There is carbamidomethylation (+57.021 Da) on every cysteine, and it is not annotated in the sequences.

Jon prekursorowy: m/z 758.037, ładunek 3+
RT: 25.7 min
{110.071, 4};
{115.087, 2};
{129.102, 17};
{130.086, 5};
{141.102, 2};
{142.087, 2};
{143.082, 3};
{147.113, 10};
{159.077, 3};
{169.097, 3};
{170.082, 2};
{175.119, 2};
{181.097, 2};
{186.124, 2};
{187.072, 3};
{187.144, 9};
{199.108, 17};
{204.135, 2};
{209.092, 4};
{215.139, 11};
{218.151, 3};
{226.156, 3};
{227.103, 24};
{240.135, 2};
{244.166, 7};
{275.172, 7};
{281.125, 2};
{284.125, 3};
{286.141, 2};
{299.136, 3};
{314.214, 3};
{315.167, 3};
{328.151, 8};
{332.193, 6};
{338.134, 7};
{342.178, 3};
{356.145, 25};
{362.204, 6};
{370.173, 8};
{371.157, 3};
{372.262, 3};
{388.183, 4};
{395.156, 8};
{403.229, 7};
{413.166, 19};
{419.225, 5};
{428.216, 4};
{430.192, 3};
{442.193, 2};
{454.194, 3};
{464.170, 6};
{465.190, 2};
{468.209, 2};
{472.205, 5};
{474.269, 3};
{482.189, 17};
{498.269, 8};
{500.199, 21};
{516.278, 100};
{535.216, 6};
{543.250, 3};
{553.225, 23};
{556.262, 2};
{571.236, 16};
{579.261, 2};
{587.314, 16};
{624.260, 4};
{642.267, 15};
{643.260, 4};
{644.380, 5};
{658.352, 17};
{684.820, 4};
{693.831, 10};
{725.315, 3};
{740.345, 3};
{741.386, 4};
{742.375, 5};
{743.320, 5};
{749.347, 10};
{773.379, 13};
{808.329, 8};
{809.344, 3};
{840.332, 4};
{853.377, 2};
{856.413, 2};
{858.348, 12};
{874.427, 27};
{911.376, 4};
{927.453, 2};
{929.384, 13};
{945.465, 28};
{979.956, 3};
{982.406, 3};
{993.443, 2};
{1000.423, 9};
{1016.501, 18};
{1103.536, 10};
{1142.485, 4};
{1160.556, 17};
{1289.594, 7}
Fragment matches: y1 +K at 147.11; y5 at 579.26; y8 +GGN[+0.9840] at 808.33; y10 +GK at 993.44; y18++ at 979.96; b2 +TL at 215.14; b3 +V at 314.21; y1-H2O at 129.10; y1-NH3 at 130.09; y5-H2O++ at 281.13; y16-NH3++ at 853.38; a2 at 187.14; imm H at 110.07
Possible peptides: {"TLVVHEKEDDLGKGGN[+0.9840]DESTK": "uncertain"}
Neutral mass: 2271.089 Da

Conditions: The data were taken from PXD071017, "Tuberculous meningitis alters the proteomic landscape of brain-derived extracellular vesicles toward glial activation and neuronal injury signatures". Source species: Oryctolagus cuniculus. Conditions of this sample: material: brain-derived extracellular vesicles. Digestion of the proteins employed trypsin. These spectra were measured on Orbitrap Exploris 240.